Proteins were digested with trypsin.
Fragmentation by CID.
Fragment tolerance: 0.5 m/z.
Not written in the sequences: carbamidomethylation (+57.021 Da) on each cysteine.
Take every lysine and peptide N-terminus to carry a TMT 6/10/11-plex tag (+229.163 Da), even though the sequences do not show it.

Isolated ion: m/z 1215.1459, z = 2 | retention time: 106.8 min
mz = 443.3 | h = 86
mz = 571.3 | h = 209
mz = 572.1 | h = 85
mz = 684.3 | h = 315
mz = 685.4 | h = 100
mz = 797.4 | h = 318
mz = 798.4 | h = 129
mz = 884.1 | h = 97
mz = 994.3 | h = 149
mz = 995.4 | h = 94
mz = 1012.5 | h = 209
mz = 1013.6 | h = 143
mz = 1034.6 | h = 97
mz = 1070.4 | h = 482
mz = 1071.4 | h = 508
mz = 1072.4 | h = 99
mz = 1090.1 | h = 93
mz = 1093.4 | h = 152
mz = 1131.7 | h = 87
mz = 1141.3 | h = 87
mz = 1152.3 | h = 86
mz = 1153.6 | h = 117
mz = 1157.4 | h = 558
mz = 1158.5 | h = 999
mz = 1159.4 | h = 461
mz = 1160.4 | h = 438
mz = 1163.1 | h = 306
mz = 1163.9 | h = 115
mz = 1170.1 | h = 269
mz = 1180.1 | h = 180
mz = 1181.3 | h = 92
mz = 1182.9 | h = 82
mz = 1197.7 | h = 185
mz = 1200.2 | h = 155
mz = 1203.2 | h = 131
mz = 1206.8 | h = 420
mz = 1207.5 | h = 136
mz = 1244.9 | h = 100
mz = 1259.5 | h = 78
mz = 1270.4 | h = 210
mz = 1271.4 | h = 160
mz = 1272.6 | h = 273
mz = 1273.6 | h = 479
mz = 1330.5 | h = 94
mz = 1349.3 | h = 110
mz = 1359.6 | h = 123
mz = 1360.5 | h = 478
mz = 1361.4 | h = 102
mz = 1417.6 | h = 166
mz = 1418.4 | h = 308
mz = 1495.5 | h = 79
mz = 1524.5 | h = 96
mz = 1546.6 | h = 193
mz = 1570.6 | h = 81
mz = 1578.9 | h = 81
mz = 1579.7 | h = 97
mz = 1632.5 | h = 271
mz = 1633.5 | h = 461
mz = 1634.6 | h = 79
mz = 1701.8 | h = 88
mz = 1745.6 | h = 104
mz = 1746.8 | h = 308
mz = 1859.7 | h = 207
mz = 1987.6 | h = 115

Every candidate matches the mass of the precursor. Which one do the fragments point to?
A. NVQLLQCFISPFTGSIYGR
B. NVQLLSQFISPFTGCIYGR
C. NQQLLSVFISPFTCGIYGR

B, which is NVQLLSQFISPFTGCIYGR. In terms of matched b and y ions, the counts are 8 for A, 16 for B and 8 for C.

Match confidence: 0.99
Annotation: b3 (571.3), b3 13C (572.1), b4 (684.3), b4 13C (685.4), b5 (797.4), b5 13C (798.4), b7 (1012.5), b7 13C (1013.6), y18-18^2 (1034.6), y9 (1070.4), y10 (1157.4), y11 (1270.4), y11 13C (1271.4), b9 (1272.6), b10 (1359.6), y12 (1417.6), y14 (1632.5), y15 (1745.6)